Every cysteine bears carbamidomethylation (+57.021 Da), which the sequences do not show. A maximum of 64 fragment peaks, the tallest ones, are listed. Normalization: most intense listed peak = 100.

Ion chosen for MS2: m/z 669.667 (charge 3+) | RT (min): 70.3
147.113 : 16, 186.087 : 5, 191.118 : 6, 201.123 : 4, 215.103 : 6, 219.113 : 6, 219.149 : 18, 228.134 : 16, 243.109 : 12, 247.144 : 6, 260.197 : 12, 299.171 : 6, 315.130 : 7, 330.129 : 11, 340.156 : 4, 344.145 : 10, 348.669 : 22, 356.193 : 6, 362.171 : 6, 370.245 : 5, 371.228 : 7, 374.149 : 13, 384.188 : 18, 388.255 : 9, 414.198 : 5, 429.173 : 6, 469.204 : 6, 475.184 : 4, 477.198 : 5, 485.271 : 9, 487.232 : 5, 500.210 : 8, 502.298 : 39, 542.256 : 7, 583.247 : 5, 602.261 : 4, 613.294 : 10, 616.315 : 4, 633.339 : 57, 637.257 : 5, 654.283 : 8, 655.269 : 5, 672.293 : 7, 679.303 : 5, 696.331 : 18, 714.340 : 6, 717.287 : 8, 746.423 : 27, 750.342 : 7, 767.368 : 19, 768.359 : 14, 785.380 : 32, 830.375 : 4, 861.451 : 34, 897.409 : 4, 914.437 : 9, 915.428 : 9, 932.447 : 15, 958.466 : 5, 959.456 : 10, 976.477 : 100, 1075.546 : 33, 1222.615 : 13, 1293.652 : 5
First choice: INADQATAFVDDLMNQIK [secure]
Mods: none
Molecular formula: C86H139N23O30S
Backbone bonds with an ion: 16 of 17
Source protein: Slr0058 protein (slr0058, Q55149)
Order not shown by the fragments: I1-N2
Fragment ions:
| m/z | ion |
|---|---|
| 147.113 | y1 |
| 260.197 | y2 |
| 388.255 | y3 |
| 502.298 | y4 |
| 633.339 | y5 |
| 746.423 | y6 |
| 861.451 | y7 |
| 976.477 | y8 |
| 1075.546 | y9 |
| 1222.615 | y10 |
| 1293.652 | y11 |
| 228.134 | b2 |
| 299.171 | b3 |
| 414.198 | b4 |
| 542.256 | b5 |
| 613.294 | b6 |
| 714.340 | b7 |
| 785.380 | b8 |
| 932.447 | b9 |
| 370.245 | y3-H2O |
| 371.228 | y3-NH3 |
| 485.271 | y4-NH3 |
| 616.315 | y5-NH3 |
| 958.466 | y8-H2O |
| 959.456 | y8-NH3 |
| 696.331 | b7-H2O |
| 767.368 | b8-H2O |
| 768.359 | b8-NH3 |
| 914.437 | b9-H2O |
| 915.428 | b9-NH3 |
| 186.087 | int NA |
| 191.118 | int AF-CO |
| 215.103 | int VD |
| 219.113 | int AF |
| 219.149 | int FV-CO |
| 243.109 | int NQ |
| 247.144 | int FV |
| 315.130 | int ADQ |
| 330.129 | int VDD |
| 344.145 | int DDL |
| 356.193 | int NQI |
| 362.171 | int FVD |
| 374.149 | int MNQ |
| 429.173 | int NADQ |
| 475.184 | int DDLM |
| 477.198 | int FVDD |
| 487.232 | int LMNQ |

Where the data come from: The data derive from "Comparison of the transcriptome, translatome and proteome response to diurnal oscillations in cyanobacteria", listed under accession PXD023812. Source organism: Synechocystis sp. PCC 6803 substr. GT-I. Sample details: strain: PCC 6803 substrain GT-I; material: cells; medium: BG-11; setting: turbidostat photobioreactor, artificial day-night light regime, 7% CO2. Enzyme: trypsin. The spectra come from Q Exactive HF, and fragmentation was by HCD.